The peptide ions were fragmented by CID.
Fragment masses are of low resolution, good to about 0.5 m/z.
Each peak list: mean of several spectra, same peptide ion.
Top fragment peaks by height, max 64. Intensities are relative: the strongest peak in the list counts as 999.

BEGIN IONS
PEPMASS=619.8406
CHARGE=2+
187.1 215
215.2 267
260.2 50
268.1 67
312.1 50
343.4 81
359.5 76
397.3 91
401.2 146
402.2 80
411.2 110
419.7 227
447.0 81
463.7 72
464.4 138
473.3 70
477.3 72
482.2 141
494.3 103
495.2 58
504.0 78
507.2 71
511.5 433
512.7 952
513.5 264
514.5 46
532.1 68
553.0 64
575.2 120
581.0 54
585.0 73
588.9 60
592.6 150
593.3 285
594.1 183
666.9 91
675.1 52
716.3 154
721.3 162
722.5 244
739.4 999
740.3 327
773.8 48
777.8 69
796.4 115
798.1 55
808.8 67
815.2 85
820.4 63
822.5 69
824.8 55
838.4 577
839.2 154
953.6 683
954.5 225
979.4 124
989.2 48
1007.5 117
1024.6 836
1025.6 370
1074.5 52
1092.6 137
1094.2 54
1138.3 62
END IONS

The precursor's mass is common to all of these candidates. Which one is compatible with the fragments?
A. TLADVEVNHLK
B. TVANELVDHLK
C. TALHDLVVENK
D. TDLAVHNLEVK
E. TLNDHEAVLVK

Pick A, TLADVEVNHLK. The b and y ions that match come to 14 for A, 5 for B, 3 for C, 6 for D and 6 for E.

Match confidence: very high
Marked peaks:
y2 +LK	260.2
y3 +H	397.3
y4 +N	511.5
y6 +EV	739.4
y7 +V	838.4
y7²⁺	419.7
y8 +D	953.6
y8²⁺	477.3
y9 +A	1024.6
y9²⁺	512.7
b2 +TL	215.2
b4 +AD	401.2
b9	979.4
b10 +L	1092.6
y4-NH3	494.3
y5-NH3	593.3
y6-NH3	722.5
y7-H2O	820.4
y9-NH3	1007.5
b3-H2O	268.1
b5-H2O	482.2
b10-H2O	1074.5
a2	187.1
y6 13C	740.3
y8 13C	954.5
y9 13C	1025.6